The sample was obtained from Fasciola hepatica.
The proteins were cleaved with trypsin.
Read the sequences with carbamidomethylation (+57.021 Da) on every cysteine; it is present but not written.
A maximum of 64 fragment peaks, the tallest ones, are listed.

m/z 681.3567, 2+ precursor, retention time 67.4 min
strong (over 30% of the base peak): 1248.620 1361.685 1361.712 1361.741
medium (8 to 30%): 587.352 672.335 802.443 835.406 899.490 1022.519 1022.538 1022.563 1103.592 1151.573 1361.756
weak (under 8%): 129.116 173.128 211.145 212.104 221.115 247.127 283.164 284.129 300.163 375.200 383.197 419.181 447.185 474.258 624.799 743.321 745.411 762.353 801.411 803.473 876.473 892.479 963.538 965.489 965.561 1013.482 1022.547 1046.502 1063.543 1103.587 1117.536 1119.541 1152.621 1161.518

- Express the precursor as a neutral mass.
  Evaluating 2 × (m/z − 1.00728) gives 1360.699 Da.

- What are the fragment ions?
    375.20 y3
  587.35 y5
  802.44 y7
  965.49 y8
  1022.52 y9
  1151.57 y10
  1248.62 y11
  211.15 b2
  1361.71 precursor
  447.19 internal PEGY

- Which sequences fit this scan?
    LPEGYNTLVAER 99%

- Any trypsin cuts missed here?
  No, none.

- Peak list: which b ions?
  b2.